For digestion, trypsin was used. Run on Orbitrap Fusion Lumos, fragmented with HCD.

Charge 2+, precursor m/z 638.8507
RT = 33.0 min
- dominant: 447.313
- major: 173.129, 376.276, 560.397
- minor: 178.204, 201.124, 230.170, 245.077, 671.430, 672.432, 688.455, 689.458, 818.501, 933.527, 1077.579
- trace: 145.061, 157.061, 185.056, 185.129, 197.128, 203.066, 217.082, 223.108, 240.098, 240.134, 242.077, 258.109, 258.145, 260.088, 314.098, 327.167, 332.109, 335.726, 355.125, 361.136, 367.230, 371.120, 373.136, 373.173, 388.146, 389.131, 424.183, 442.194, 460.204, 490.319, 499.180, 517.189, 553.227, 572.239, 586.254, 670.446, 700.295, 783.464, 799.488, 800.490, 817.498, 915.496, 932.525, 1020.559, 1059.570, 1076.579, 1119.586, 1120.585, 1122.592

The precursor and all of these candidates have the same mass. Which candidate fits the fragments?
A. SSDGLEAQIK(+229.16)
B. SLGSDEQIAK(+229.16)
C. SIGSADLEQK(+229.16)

SLGSDEQIAK(+229.16) (B).

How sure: 99%
Peaks accounted for:
| m/z | ion |
|---|---|
| 145.061 | internal-GS |
| 173.129 | a(2) |
| 185.056 | internal-SD-H2O |
| 185.129 | internal-IA |
| 201.124 | b(2) |
| 203.066 | internal-SD |
| 217.082 | internal-DE-CO |
| 230.170 | whole tag |
| 240.098 | internal-EQ-H2O |
| 240.134 | b(3)-H2O |
| 242.077 | internal-GSD-H2O |
| 245.077 | internal-DE |
| 258.109 | internal-EQ |
| 258.145 | b(3) |
| 260.088 | internal-GSD |
| 314.098 | internal-SDE-H2O |
| 327.167 | b(4)-H2O |
| 332.109 | internal-SDE |
| 355.125 | internal-DEQ-H2O |
| 373.136 | internal-DEQ |
| 373.173 | internal-LGSD |
| 376.276 | y(1) |
| 389.131 | internal-GSDE |
| 442.194 | b(5)-H2O |
| 447.313 | y(2) |
| 460.204 | b(5) |
| 560.397 | y(3) |
| 670.446 | y(4)-H2O |
| 671.430 | y(4)-NH3 |
| 688.455 | y(4) |
| 799.488 | y(5)-H2O |
| 817.498 | y(5) |
| 915.496 | y(6)-NH3 |
| 932.525 | y(6) |
| 1076.579 | y(8) |